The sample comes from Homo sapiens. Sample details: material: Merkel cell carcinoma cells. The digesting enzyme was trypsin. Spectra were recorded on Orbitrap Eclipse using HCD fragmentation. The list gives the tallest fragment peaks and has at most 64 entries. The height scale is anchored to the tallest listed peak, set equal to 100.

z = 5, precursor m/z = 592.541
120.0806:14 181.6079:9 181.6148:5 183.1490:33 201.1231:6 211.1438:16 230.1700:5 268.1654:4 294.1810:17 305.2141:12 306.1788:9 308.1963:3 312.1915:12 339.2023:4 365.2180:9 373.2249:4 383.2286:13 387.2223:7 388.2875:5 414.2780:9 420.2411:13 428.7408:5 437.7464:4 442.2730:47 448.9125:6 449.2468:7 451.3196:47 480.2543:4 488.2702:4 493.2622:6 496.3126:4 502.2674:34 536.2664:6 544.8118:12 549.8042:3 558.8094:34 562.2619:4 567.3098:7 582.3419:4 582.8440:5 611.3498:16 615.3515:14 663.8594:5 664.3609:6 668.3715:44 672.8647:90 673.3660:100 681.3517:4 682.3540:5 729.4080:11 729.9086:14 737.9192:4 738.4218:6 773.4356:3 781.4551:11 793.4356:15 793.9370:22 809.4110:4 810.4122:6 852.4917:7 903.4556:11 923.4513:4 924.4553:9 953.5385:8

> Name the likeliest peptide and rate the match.
[+304.2071]-HPPHTELLDLQPLPITALGC[+57.0215]K[+304.2071]
Match probability: 0.99

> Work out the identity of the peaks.
b9²⁺ iso1 at 673.3660, b9²⁺ at 672.8647, y1 at 451.3196, b1 at 442.2730, y3 at 668.3715, b7²⁺ at 558.8094, b6²⁺ at 502.2674, PL-CO internal at 183.1490, b11²⁺ iso1 at 793.9370, PIT-H2O internal at 294.1810, PL internal at 211.1438, y2 at 611.3498, b11²⁺ at 793.4356, b10²⁺ iso1 at 729.9086, b8²⁺ at 615.3515, PITA internal at 383.2286, PIT internal at 312.1915, tag ion at 305.2141, y4 at 781.4551, b10²⁺ at 729.4080, y2²⁺ at 306.1788, a1 at 414.2780, y6 at 953.5385, b4²⁺ at 387.2223, y5 at 852.4917, b9³⁺ iso1 at 449.2468, b6-H2O²⁺ at 493.2622, b9-H2O²⁺ iso1 at 664.3609, b9³⁺ at 448.9125, y8²⁺ iso1 at 582.8440, b5-H2O²⁺ at 428.7408, b9-H2O²⁺ at 663.8594, y8²⁺ at 582.3419, LQP internal at 339.2023, PPHTE internal at 562.2619, PITAL internal at 496.3126, b5²⁺ at 437.7464, b7-H2O²⁺ at 549.8042, PLP internal at 308.1963, b4 at 773.4356